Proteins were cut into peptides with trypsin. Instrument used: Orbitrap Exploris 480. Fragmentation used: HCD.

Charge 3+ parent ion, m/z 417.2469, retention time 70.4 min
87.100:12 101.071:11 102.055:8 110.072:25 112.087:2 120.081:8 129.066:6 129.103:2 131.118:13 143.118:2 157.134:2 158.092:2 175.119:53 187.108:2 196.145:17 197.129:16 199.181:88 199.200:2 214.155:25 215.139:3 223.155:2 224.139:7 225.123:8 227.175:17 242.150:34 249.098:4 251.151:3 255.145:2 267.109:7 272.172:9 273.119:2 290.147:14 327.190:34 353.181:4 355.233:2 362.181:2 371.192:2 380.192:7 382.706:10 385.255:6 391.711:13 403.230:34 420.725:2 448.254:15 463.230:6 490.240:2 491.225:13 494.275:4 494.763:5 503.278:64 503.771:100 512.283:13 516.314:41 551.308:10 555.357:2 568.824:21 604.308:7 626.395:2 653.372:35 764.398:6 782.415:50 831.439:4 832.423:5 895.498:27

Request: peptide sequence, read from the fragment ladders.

Precursor: m/z 417.2469; charge: 3+; neutral mass: 1248.719 Da.

y series, C-terminal residue first, counted from water plus a proton (19.018):
y1 175.119: +156.101 = R
y2 290.147: +115.028 = D
y3 403.230: +113.083 = L/I
y4 516.314: +113.084 = L/I
y5 653.372: +137.058 = H
y6 782.415: +129.043 = E
y7 895.498: +113.083 = L/I
Beyond the last y ion, up to the whole peptide (MH+): 354.23 = an unassigned stretch

b ladder as read from the N-terminus, with a proton (1.007) as the base:
b2 227.175: +226.168 = a gap consistent with L/I + L/I
b3 355.233: +128.058 = Q

So far the sequence reads (226.168 Da)QLEHLLDR, with masses in place of the unread parts. L is written for L/I.

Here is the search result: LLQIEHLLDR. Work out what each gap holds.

226.168 Da is LL, whose residues add up to 226.168.
Its calculated mass is 1248.719 Da, and the precursor gives 1248.719.

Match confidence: firm
Identified fragments: imm. Q 101.071, imm. E 102.055, imm. H 110.072, imm. R-NH3 112.087, y1-NH3 158.092, y1 175.119, a2 199.181, internal LQ-CO 214.155, internal HL-CO 223.155, b2 227.175, internal LQ 242.150, internal EH-H2O 249.098, internal HL 251.151, internal EH 267.109, y2-NH3 273.119, y2 290.147, y5++ 327.190, internal QIE-H2O 353.181, b3 355.233, internal IEH-H2O 362.181, internal QIE 371.192, internal IEH 380.192, y6-H2O++ 382.706, y6++ 391.711, y3 403.230, y7++ 448.254, y8-H2O++ 503.278, y8-NH3++ 503.771, y8++ 512.283, y4 516.314, y9++ 568.824, y5 653.372, y6-H2O 764.398, y6 782.415, y7 895.498